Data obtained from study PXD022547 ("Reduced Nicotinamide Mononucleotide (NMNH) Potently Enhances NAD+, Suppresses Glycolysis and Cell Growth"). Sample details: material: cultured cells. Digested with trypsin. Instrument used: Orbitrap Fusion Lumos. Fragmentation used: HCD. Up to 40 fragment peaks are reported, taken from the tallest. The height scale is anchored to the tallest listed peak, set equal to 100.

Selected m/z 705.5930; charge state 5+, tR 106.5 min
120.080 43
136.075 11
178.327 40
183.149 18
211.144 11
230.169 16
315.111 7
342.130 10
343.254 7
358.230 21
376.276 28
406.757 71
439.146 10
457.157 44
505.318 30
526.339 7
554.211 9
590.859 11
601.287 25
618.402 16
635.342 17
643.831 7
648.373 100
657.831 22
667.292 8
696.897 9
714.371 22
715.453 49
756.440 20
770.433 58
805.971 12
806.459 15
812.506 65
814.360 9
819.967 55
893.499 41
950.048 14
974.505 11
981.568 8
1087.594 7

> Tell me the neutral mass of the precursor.
Mass (neutral) 3522.929 Da, computed as (m/z − 1.00728) × 5.

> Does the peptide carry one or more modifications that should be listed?
Yes. What should be reported: a TMT 6/10/11-plex tag on the N-terminus, a TMT 6/10/11-plex tag on K5 and a TMT 6/10/11-plex tag on K24.

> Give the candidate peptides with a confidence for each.
[TMT6plex]-LFGFK[TMT6plex]EDPFVFIPEDDPLFPPIEK[TMT6plex]
Est. probability: 99%

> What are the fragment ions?
y1 (376.276), y2 (505.318), y3 (618.402), y4 (715.453), y4 2+ (358.230), y5 (812.506), y5 2+ (406.757), b1 (343.254), b5 2+ (526.339), b6 2+ (590.859), b7 2+ (648.373), b8 2+ (696.897), b9 2+ (770.433), b10 2+ (819.967), b11 2+ (893.499), b12 2+ (950.048), internal-IP-CO (183.149), internal-IP (211.144), internal-EDP (342.130), internal-PEDD (457.157), internal-PEDDP (554.211), internal-PEDDPL (667.292), imm. F (120.080), whole tag (230.169)

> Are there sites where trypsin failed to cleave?
1 missed, following K5.

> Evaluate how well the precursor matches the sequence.
Referenced to the computed m/z of 705.5933, the error is -0.4 ppm.